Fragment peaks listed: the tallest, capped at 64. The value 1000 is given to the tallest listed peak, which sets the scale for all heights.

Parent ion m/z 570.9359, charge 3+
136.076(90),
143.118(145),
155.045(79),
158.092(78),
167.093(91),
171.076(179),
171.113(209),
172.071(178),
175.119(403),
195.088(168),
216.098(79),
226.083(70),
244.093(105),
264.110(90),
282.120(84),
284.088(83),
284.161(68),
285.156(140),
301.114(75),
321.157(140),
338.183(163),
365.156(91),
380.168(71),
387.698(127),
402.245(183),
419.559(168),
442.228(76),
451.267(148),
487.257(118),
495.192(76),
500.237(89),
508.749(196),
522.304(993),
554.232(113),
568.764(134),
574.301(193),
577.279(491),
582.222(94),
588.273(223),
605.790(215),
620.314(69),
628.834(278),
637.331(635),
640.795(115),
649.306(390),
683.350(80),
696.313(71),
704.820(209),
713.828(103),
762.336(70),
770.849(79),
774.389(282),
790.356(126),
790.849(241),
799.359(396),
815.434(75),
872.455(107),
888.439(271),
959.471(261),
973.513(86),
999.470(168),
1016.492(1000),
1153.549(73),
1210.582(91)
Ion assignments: y1 +R at 175.119 | y2 +Y at 338.183 | y3 +L at 451.267 | y4 +A at 522.304 | y5 +D at 637.331 | y6 +H at 774.389 | y6++ at 387.698 | y7 +N at 888.439 | y8 +A at 959.471 | y9 +G at 1016.492 | y9++ at 508.749 | y10 +H at 1153.549 | y10++ at 577.279 | y11 +G at 1210.582 | y11++ at 605.790 | y12++ +S at 649.306 | y13++ +E at 713.828 | y14++ +N at 770.849 | y15++ +G at 799.359 | b2 +LG at 171.113 | b3 +N at 285.156 | y1-NH3 at 158.092 | y2-NH3 at 321.157 | y9-NH3 at 999.470 | y9-NH3++ at 500.237 | y10-NH3++ at 568.764 | y12-NH3++ at 640.795 | y13-H2O++ at 704.820 | y14-NH3++ at 762.336 | y15-H2O++ at 790.356 | y15-NH3++ at 790.849 | a2 at 143.118 | internal GH-CO at 167.093 | internal GN at 172.071 | internal GH at 195.088 | internal NE-CO at 216.098 | internal NE-H2O at 226.083 | internal NE at 244.093 | internal SGH-H2O at 264.110 | internal SGH at 282.120 | internal GNE at 301.114 | internal HGAN at 380.168 | Y immonium at 136.076
Putative peptide: LGNESGHGANHDALYR
Assignment confidence: 0.99
Precursor mass error: -0.7 ppm | Matched intensity: 79% | Bond coverage: 15 of 15 | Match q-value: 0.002 | Precursor neutral mass: 1709.786 Da | Cleavage: one end was not made by the enzyme

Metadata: Digestion of the proteins employed trypsin. Fragmentation method: HCD.